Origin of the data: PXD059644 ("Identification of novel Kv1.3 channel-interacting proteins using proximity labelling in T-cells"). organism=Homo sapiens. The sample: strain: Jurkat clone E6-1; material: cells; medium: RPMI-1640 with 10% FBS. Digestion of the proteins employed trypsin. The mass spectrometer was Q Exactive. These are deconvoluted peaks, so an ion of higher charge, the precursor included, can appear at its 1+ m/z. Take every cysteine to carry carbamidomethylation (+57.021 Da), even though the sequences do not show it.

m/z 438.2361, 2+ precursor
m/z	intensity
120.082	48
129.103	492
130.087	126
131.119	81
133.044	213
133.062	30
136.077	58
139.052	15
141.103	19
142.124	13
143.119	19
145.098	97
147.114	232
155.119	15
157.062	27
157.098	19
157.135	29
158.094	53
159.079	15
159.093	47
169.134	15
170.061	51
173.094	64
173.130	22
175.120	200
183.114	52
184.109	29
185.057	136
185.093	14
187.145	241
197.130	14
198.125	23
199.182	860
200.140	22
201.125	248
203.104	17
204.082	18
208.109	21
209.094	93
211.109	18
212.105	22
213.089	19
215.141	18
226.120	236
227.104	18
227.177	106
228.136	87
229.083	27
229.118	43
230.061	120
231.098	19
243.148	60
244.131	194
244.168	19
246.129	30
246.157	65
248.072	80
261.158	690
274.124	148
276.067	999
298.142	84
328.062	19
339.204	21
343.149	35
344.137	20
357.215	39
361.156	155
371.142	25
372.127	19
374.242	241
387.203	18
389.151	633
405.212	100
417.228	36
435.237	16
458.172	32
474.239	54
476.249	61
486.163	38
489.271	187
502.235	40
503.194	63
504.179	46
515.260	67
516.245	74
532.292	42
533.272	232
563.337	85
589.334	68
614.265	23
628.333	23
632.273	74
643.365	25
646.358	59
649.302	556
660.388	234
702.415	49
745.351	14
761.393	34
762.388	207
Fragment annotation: {"y(1) +K": 147.11, "y(2) +N": 261.16, "y(3) +I": 374.24, "y(4) +D": 489.27, "y(5) +C": 649.30, "y(6) +L": 762.39, "b(2) +LL": 227.18, "b(4) +CD": 502.24, "y(1)-H2O": 129.10, "y(1)-NH3": 130.09, "y(2)-H2O": 243.15, "y(2)-NH3": 244.13, "y(3)-NH3": 357.22, "y(5)-NH3": 632.27, "a(2)": 199.18, "a(4)": 474.24, "int LCD": 389.15, "int CDIN": 503.19, "imm. C(cam)": 133.04}
Match: LLCDINK, probability 99%
Modifications: only the fixed ones
Elemental formula: C37H66N10O12S
Calculated monoisotopic mass: 874.4582 Da
Share of listed intensity explained: 48%
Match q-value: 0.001
Protein: Zinc finger FYVE domain-containing protein 16 (ZFYVE16, Q7Z3T8)
Residues: 1000-1006
Species: Homo sapiens
Measured neutral mass: 874.458 Da